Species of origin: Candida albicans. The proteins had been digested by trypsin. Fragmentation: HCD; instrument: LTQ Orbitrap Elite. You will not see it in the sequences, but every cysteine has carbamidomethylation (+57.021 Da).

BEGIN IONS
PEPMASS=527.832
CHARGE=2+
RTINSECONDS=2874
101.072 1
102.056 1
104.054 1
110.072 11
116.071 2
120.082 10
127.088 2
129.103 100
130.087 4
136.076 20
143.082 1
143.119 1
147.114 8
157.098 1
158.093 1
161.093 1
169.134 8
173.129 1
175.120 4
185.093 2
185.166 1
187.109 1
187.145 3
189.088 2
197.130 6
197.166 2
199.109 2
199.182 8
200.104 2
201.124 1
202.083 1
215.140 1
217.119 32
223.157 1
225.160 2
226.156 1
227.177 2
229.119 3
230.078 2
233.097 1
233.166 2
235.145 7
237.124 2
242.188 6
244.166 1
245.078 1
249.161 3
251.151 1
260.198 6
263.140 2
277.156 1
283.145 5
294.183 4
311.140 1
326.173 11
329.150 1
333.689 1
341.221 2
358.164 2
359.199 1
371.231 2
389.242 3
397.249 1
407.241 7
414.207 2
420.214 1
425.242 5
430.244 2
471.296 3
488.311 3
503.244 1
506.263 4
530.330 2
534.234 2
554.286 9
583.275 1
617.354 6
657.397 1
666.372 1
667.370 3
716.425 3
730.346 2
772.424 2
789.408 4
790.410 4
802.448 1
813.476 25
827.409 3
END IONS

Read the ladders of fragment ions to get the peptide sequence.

Neutral mass 1053.649 Da (precursor m/z 527.832, 2+).

y series, C-terminal residue first, counted from water plus a proton (19.018):
y1 147.114: +128.096 = K
y2 260.198: +113.084 = L/I
y3 389.242: +129.044 = E
y4 488.311: +99.069 = V
y5 617.354: +129.043 = E
y6 716.425: +99.071 = V
y7 813.476: +97.051 = P
From: last y ion; to: whole peptide (MH+); difference: 241.18 = a gap consistent with K + L/I

Reading, N- to C-terminus: {241.18}PVEVELK (unresolved stretches are given as masses). Read L as L or I.

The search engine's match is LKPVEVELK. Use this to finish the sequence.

- LK: calculated 241.179, observed 241.18
The peptide's calculated mass is 1053.643 Da.

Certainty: 0.99
Fragment matches:
mz,ion
147.114,y1
260.198,y2
389.242,y3
488.311,y4
617.354,y5
716.425,y6
813.476,y7
407.241,y7++
242.188,b2
129.103,y1-H2O
130.087,y1-NH3
371.231,y3-H2O
225.160,b2-NH3
102.056,E immonium